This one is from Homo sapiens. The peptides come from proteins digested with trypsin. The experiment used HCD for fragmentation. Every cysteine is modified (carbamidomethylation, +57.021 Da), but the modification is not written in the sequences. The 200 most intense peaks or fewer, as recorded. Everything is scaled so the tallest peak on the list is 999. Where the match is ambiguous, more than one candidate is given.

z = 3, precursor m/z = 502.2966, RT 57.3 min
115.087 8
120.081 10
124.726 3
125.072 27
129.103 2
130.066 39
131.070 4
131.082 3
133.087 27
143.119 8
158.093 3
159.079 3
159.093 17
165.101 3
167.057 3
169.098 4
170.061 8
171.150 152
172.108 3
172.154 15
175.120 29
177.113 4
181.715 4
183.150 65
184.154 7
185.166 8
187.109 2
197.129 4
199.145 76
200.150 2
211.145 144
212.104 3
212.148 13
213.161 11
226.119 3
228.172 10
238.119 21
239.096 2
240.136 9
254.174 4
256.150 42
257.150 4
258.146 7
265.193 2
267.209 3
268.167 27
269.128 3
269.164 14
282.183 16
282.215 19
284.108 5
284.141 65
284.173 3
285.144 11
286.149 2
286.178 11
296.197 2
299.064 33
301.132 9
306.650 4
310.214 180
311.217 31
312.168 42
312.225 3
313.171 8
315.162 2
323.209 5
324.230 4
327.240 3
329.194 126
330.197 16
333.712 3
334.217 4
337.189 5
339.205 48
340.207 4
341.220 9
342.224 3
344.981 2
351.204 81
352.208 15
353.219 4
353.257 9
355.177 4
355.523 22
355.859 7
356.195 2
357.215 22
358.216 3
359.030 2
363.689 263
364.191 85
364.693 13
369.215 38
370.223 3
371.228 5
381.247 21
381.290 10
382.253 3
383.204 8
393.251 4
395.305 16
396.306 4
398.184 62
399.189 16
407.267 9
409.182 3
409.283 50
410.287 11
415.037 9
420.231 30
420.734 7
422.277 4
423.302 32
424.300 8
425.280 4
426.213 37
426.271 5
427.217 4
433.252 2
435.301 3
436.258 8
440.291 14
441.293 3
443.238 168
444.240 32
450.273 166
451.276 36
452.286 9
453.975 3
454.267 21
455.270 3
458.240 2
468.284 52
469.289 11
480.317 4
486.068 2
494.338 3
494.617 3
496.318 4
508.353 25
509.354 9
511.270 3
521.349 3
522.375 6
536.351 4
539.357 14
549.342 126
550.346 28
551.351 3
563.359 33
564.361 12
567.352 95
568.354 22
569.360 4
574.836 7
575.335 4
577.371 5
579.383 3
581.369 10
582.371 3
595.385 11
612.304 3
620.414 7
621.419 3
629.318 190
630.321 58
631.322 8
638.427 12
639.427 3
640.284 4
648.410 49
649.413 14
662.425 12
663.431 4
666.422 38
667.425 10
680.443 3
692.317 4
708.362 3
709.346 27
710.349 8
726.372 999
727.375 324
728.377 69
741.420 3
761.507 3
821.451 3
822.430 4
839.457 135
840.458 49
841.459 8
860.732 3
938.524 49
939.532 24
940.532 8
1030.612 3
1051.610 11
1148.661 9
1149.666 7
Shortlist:
1. VVSAPLVLPWNPGR | high
Mass error: +7.8 ppm
What each peak is:
- int(SA-CO), 131.082
- y1-NH3, 158.093
- int(SA), 159.079
- immonium W, 159.093
- y3^2+, 165.101
- int(AP), 169.098
- a2, 171.150
- a2 isotope, 172.154
- y1, 175.120
- int(PL-CO), 183.150
- int(PL-CO) isotope, 184.154
- int(LV-CO), 185.166
- int(VS), 187.109
- b2, 199.145
- b2 isotope, 200.150
- int(PL), 211.145
- int(NP), 212.104
- int(PL) isotope, 212.148
- int(LV), 213.161
- int(VSA-H2O), 240.136
- int(VSA), 258.146
- b3-H2O, 268.167
- int(APL), 282.183
- int(PW), 284.141
- int(PW) isotope, 285.144
- int(PW) 2nd isotope, 286.149
- b3, 286.178
- int(WN), 301.132
- y5-NH3^2+, 306.650
- int(PLV), 310.214
- int(PLV) isotope, 311.217
- y3-NH3, 312.168
- y3-NH3 isotope, 313.171
- y5^2+, 315.162
- y3, 329.194
- y3 isotope, 330.197
- b4-H2O, 339.205
- b4-H2O isotope, 340.207
- y6-NH3^2+, 355.177
- b4, 357.215
- b4 isotope, 358.216
- y6^2+, 363.689
- y6^2+ isotope, 364.191
- y6^2+ 2nd isotope, 364.693
- int(SAPL), 369.215
- int(PWN), 398.184
- int(PWN) isotope, 399.189
- y7^2+, 420.231
- y7^2+ isotope, 420.734
- int(PLVL), 423.302
- y4-NH3, 426.213
- a5, 426.271
- y4-NH3 isotope, 427.217
- b5-H2O, 436.258
- y4, 443.238
- y4 isotope, 444.240
- b5, 454.267
- b5 isotope, 455.270
- int(LPWN), 511.270
- a6, 539.357
- b6-H2O, 549.342
- b6-H2O isotope, 550.346
- b6-H2O 2nd isotope, 551.351
- b6, 567.352
- b6 isotope, 568.354
- b6 2nd isotope, 569.360
- y10^2+, 574.836
- y10^2+ isotope, 575.335
- y5, 629.318
- y5 isotope, 630.321
- y5 2nd isotope, 631.322
- a7, 638.427
- a7 isotope, 639.427
- b7-H2O, 648.410
- b7-H2O isotope, 649.413
- b7, 666.422
- b7 isotope, 667.425
- y6-NH3, 709.346
- y6-NH3 isotope, 710.349
- y6, 726.372
- y6 isotope, 727.375
- y6 2nd isotope, 728.377
- y7-NH3, 822.430
- y7, 839.457
- y7 isotope, 840.458
- y7 2nd isotope, 841.459
- y8, 938.524
- y8 isotope, 939.532
- y8 2nd isotope, 940.532
- y9, 1051.610
- y10, 1148.661
- y10 isotope, 1149.666